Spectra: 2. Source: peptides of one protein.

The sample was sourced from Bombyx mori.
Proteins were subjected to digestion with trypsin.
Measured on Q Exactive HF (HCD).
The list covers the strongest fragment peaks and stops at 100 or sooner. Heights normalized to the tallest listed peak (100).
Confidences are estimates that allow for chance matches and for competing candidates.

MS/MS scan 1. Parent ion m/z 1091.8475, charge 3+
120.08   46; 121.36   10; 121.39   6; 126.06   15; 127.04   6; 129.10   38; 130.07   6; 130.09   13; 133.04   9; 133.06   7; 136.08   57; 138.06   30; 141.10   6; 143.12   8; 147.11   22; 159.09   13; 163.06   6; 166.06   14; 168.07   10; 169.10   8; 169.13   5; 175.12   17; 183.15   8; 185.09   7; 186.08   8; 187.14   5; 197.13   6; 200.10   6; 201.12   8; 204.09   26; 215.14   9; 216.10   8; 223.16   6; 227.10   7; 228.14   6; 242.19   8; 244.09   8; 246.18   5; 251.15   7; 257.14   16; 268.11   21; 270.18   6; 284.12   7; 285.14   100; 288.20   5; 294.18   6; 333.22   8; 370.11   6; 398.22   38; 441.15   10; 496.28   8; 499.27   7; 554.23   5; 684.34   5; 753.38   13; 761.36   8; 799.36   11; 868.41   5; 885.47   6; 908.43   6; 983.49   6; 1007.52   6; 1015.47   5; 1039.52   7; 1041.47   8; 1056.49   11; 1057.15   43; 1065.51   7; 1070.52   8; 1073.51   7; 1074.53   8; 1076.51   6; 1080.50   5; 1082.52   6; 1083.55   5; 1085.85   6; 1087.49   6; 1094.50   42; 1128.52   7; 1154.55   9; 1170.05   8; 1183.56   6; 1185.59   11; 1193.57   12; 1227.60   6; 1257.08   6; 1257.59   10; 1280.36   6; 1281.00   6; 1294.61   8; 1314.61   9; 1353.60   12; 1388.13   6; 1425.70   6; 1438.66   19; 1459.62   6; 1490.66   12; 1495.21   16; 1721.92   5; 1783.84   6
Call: FHITFDFGYVSLDIQHC[+57.0215]VPEDAGEYSVK
How sure: 0.99
Ions assigned:
* 147.11 = y1
* 246.18 = y2
* 333.22 = y3
* 496.28 = y4
* 753.38 = y7
* 868.41 = y8
* 1094.50 = y10
* 1193.57 = y11
* 1353.60 = y12
* 1490.66 = y13
* 1073.51 = y19++
* 1183.56 = y21++
* 1257.08 = y22++
* 1388.13 = y24++
* 1438.66 = y25++
* 1495.21 = y26++
* 285.14 = b2
* 398.22 = b3
* 499.27 = b4
* 761.36 = b6
* 908.43 = b7
* 1128.52 = b9
* 1314.61 = b11
* 129.10 = y1-H2O
* 130.09 = y1-NH3
* 1015.47 = y18-NH3++
* 257.14 = a2
* 1085.85 = precursor-H2O+++
* 169.13 = int(VP-CO)
* 187.14 = int(IT-CO)
* 197.13 = int(VP)
* 201.12 = int(SL)
* 215.14 = int(IT)
* 223.16 = int(HI-CO)
* 227.10 = int(PE)
* 244.09 = int(DAG)
* 251.15 = int(HI)
* 120.08 = Imm-F
* 133.04 = Imm-C(cam)
* 136.08 = Imm-Y
* 1257.59 = y22++ iso1

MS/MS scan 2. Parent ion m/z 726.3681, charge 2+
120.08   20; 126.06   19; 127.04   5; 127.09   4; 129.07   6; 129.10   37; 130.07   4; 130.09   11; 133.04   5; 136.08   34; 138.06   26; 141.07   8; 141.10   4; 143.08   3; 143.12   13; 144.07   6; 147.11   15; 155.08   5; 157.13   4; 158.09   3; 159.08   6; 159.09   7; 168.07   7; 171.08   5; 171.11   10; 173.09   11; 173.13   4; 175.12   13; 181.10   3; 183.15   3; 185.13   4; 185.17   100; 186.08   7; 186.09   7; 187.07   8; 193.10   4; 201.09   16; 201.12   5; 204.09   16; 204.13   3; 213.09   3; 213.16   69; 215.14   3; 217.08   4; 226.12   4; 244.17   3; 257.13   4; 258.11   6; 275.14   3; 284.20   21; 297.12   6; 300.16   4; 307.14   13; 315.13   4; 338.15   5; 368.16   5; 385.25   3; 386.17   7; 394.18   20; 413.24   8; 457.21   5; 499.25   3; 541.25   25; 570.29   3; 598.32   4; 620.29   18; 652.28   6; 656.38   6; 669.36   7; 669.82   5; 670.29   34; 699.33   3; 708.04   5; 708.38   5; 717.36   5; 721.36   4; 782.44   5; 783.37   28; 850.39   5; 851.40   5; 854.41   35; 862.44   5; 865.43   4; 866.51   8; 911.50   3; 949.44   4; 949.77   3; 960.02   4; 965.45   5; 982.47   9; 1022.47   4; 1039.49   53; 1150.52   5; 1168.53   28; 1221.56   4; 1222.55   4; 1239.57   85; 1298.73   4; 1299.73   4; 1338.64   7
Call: IVAEGQAIEFSC[+57.0215]K
How sure: 0.99
Ions assigned:
* 147.11 = y1
* 307.14 = y2
* 394.18 = y3
* 541.25 = y4
* 670.29 = y5
* 783.37 = y6
* 854.41 = y7
* 982.47 = y8
* 1039.49 = y9
* 1168.53 = y10
* 1239.57 = y11
* 620.29 = y11++
* 1338.64 = y12
* 669.82 = y12++
* 213.16 = b2
* 284.20 = b3
* 413.24 = b4
* 598.32 = b6
* 669.36 = b7
* 782.44 = b8
* 129.10 = y1-H2O
* 130.09 = y1-NH3
* 652.28 = y5-H2O
* 965.45 = y8-NH3
* 1022.47 = y9-NH3
* 1150.52 = y10-H2O
* 1221.56 = y11-H2O
* 1222.55 = y11-NH3
* 185.17 = a2
* 385.25 = a4
* 717.36 = precursor-H2O++
* 143.12 = int(VA-CO)
* 157.13 = int(AI-CO)
* 158.09 = int(GQ-CO)
* 159.08 = int(EG-CO)
* 171.11 = int(VA)
* 173.09 = int(AE-CO)
* 185.13 = int(AI)
* 186.09 = int(GQ)
* 187.07 = int(EG)
* 201.09 = int(AE)
* 257.13 = int(GQA)
* 258.11 = int(AEG)
* 297.12 = int(EGQ-H2O)
* 300.16 = int(VAE)
* 315.13 = int(EGQ)
* 386.17 = int(AEGQ)
* 120.08 = Imm-F
* 133.04 = Imm-C(cam)

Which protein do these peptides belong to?
KETTIN (Bmkettin, Q8T103).